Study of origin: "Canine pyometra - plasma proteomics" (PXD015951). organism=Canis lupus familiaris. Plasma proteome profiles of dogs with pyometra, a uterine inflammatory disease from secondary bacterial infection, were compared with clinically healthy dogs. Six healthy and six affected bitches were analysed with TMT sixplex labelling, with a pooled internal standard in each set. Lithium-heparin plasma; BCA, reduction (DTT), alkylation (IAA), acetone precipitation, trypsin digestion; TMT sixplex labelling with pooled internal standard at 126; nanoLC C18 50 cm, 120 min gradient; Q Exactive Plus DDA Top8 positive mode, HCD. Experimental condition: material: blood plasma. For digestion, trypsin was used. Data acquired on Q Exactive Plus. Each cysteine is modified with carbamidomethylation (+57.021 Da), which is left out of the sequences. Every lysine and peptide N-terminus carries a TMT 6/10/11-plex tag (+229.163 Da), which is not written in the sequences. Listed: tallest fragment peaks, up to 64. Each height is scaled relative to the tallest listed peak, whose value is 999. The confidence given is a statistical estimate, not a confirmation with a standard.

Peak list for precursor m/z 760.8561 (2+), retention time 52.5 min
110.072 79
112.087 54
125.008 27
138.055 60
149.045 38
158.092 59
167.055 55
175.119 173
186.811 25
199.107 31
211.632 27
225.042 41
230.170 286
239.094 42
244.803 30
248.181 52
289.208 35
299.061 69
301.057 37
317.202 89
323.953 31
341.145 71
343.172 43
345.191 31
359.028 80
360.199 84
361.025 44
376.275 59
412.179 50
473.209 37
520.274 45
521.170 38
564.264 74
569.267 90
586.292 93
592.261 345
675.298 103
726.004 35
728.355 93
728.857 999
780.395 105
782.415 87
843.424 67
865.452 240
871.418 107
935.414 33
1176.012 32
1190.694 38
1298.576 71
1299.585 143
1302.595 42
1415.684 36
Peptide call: SCDM[Oxidation]PVPENAR
P(correct): 99%
Calculated monoisotopic mass: 1519.6962 Da; Precursor mass error: +0.9 ppm; Cleavages seen: 6 of 10; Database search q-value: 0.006; Protein's organism: Canis lupus; Order not fixed by the main ion series: C2-D3, P5-V6, P7-E8, N9-A10
Labelled peaks: y1 (175.119), y3 (360.199), y5 (586.292), y7 (782.415), b1 (317.202), b3 (592.261), b6 (935.414), y1-NH3 (158.092), y3-NH3 (343.172), y5-NH3 (569.267), y8-CH4SO (865.452), b4-CH4SO (675.298), b6-CH4SO (871.418), a1 (289.208), a3 (564.264), precursor-CH4SO++ (728.857), internal PEN (341.145), internal PENA (412.179), Imm-R-NH3 (112.087), cleaved tag (230.170)